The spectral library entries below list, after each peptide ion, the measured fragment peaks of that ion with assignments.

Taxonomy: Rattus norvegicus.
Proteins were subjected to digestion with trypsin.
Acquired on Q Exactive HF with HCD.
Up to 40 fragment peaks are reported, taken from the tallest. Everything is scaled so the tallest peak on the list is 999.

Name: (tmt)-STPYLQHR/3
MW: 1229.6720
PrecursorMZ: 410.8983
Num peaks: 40
101.071 93 Q immonium
110.072 650 H immonium
112.087 124 R-NH3 immonium
113.072 57
120.081 95
136.075 78 Y immonium
156.078 243
158.092 139 y1-NH3
175.119 734 y1
208.630 86
217.336 210
217.363 176
230.171 250 whole tag
244.158 195
248.181 445
249.098 63
258.156 72
304.292 59
312.179 185 y2
317.204 82 b1
347.168 64
356.250 82
374.223 77
376.277 167
390.255 60 a2
400.239 122 b2-H2O
418.251 999 b2
422.226 81 y3-H2O
423.213 103 y3-NH3
440.238 403 y3
474.787 63
517.322 68
536.293 66 y4-NH3
553.321 408 y4
648.362 78
650.369 177 a4
664.349 71
665.347 103
678.367 400 b4
716.386 116 y5
Match probability: 0.99

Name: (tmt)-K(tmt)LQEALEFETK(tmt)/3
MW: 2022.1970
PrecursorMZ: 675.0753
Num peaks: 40
110.072 375
120.081 200 F immonium
136.076 264
175.120 135
216.788 397
216.813 165
230.171 683 whole tag
248.180 334
258.092 174
297.157 208
301.691 283
376.276 789 y1
387.133 309
477.325 334 y2
479.311 384 b4^2
486.200 300
505.323 172
514.830 473 b5^2
557.379 130
569.240 288
571.373 361 b6^2
593.323 140
602.373 688
606.369 339 y3
613.393 169
635.895 487 b7^2
659.395 999
661.879 125
668.308 275
686.315 229
709.432 139 b8^2
718.422 125
753.439 384 y4
772.484 121
773.956 175 b9^2
829.497 256
882.479 288 y5
933.051 131
933.548 297
934.044 388
Match probability: 0.99

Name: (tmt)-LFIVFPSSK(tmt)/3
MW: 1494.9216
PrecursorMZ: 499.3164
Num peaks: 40
103.055 34
120.081 999 F immonium
136.076 69
157.098 67 internal-PS-CO
166.087 43
185.092 55 internal-PS
217.133 19
230.171 110 whole tag
306.190 20
315.260 31 a1
324.201 233 y4^2
343.255 97 b1
376.276 97 y1
397.734 23 y5^2
400.275 21
462.329 23 a2
463.309 241 y2
467.751 27
490.324 280 b2
531.314 37
532.329 46 y3-H2O
545.330 26
550.341 415 y3
560.325 99
575.415 61 a3
576.385 25
602.418 32
603.408 572 b3
616.370 84
629.384 55 y4-H2O
644.400 25
647.394 483 y4
674.480 40 a4
701.480 21
702.477 558 b4
779.435 68
794.465 37 y5
821.547 24 a5
849.547 90 b5
850.530 40
Match probability: 0.99

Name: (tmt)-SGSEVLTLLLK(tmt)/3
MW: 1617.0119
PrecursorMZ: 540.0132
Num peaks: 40
102.055 65 E immonium
120.081 251
133.086 527
136.076 197
145.086 58
159.092 61
177.113 167
197.130 110 internal-LT-H2O
199.181 66
214.108 66
215.066 78
215.139 63 internal-LT
230.171 319 whole tag
288.192 56
304.298 69
313.177 79
328.151 60
376.276 999 y1
393.234 71
443.247 152 b3-H2O
452.255 82
473.330 180
489.360 698 y2
523.346 214
574.375 176
590.301 261 b4
602.446 396 y3
632.312 59
652.408 66
686.445 141
689.368 411 b5
715.530 80 y4
739.459 109
799.524 56
800.543 94
802.453 122 b6
816.569 58
852.537 93
885.489 244 b7-H2O
903.504 140 b7
Match probability: 0.99

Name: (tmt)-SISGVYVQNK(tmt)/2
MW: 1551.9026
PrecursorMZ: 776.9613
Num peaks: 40
107.967 94
110.072 231
175.120 136
217.330 144
217.355 192
230.171 764 whole tag
248.181 249
317.204 164 b1
376.276 342 y1
430.286 119 b2
447.316 87
490.319 112 y2
517.320 83 b3
518.279 160
617.346 369
618.381 135 y3
634.372 130
642.383 97
673.412 126 b5
686.377 138
713.937 80
717.442 83 y4
744.433 100
745.937 93
748.416 89
749.382 999
767.940 141 parent-H2O^2
768.446 193 parent-NH3^2
771.078 182
771.410 167
771.749 144
836.473 113 b6
880.516 160 y5
935.539 89 b7
986.510 105
1078.554 79
1086.053 216
1123.638 131 y8
1394.739 140
1395.779 260
Match probability: 0.99

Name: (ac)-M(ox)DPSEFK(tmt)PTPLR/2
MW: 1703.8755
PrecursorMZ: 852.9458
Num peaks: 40
110.072 18
138.055 29
168.066 18
175.119 70 y1
190.053 27 b1
204.087 61
230.170 44 whole tag
248.181 20
301.244 17
368.230 32 y3-NH3
385.257 25 y3
470.811 19 y6^2
513.314 21
544.346 44 y7^2
583.359 62 y5
656.366 23
678.896 24
679.393 27
691.907 20 y10-H2O^2
692.401 25 y10-NH3^2
699.904 28
700.408 56
700.910 999 y10^2
758.423 35 y11^2
798.363 19
798.703 21
799.443 18
811.944 17
812.435 16
818.457 23 internal-PSEFK(tmt)
820.461 37
820.948 748 parent-CH4SO^2
843.942 21 parent-H2O^2
845.438 20
1015.547 20
1058.542 19 b7-CH4SO
1243.691 19
1483.762 22
1484.780 23
1485.742 19
Match probability: 0.99